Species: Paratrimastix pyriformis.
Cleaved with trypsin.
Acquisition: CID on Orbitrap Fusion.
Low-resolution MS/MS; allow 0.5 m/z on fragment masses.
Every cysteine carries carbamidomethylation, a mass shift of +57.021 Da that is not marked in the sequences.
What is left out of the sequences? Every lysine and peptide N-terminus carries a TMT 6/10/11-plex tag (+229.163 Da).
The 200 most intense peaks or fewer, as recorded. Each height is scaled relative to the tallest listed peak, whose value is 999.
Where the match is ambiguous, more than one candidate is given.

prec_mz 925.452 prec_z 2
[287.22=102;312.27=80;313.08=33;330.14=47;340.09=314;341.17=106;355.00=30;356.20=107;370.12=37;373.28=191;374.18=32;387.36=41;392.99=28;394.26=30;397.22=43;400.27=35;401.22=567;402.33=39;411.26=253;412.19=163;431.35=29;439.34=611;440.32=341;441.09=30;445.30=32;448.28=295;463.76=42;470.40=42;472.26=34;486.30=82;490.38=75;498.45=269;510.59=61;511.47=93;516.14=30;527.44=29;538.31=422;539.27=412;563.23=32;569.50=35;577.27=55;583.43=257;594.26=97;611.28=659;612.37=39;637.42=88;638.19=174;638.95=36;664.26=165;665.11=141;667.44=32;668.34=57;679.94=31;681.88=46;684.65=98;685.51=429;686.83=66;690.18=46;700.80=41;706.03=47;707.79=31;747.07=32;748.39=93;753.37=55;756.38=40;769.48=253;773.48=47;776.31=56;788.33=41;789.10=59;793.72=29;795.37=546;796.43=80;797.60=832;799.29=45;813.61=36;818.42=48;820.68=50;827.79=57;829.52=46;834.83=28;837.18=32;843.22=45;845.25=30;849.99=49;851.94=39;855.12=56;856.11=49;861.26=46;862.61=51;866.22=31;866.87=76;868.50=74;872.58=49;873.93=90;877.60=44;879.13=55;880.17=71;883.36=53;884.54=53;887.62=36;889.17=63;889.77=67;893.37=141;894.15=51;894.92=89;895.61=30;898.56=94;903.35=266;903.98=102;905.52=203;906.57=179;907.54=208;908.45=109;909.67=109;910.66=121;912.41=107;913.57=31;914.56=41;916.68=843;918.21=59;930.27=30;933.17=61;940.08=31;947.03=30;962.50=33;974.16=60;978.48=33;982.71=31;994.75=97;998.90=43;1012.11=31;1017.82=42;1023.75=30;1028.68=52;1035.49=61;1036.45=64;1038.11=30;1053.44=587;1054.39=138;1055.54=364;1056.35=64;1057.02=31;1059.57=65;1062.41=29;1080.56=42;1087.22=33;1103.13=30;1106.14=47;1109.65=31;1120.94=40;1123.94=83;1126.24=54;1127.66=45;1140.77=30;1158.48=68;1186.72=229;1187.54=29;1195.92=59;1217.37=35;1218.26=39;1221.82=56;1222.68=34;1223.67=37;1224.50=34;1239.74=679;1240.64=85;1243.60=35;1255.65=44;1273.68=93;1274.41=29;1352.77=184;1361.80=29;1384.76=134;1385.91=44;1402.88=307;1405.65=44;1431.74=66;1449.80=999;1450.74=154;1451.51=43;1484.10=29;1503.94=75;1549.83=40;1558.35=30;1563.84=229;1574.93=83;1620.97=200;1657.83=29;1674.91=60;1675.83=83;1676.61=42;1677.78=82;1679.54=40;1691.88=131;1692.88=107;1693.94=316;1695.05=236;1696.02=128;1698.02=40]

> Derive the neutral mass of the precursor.
The value is 1848.889 Da, the product of (m/z − 1.00728) and 2.

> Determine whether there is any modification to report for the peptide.
No modification to report.

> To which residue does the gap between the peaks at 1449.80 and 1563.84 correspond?
With a residue mass of 114.04, asparagine (N) matches the gap of 114.04.

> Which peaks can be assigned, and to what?
287.22 b1, 373.28 a2, 401.22 b2, 402.33 b2 isotope, 448.28 y4, 470.40 a3, 498.45 b3, 577.27 y5, 583.43 a4, 594.26 b4-NH3, 611.28 b4, 612.37 b4 isotope, 664.26 y6, 769.48 a5, 795.37 y7, 796.43 y7 isotope, 797.60 b5, 898.56 a6, 907.54 y8-NH3, 908.45 y8-NH3 isotope, 909.67 b6-NH3, 916.68 parent-H2O++, 1035.49 y9-H2O, 1053.44 y9, 1054.39 y9 isotope, 1055.54 b7, 1056.35 b7 isotope, 1186.72 b8, 1187.54 b8 isotope, 1239.74 y10, 1240.64 y10 isotope, 1255.65 b9-H2O, 1273.68 b9, 1352.77 y11, 1384.76 b10-H2O, 1385.91 b10-H2O isotope, 1402.88 b10, 1431.74 y12-H2O, 1449.80 y12, 1450.74 y12 isotope, 1563.84 y13, 1574.93 b12, 1657.83 b13-H2O, 1675.83 b13

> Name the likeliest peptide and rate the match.
GNPLWEEMSETATR
Confidence: 99%

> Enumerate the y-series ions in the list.
y4, y5, y6, y7, y9, y10, y11, y12 and y13.

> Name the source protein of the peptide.
Nickel-dependent lactate racemase (PAPYR_8454, A0ABQ8UAL0), residues 211 to 224.

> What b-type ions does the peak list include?
b1, b2, b3, b4, b5, b7, b8, b9, b10, b12 and b13.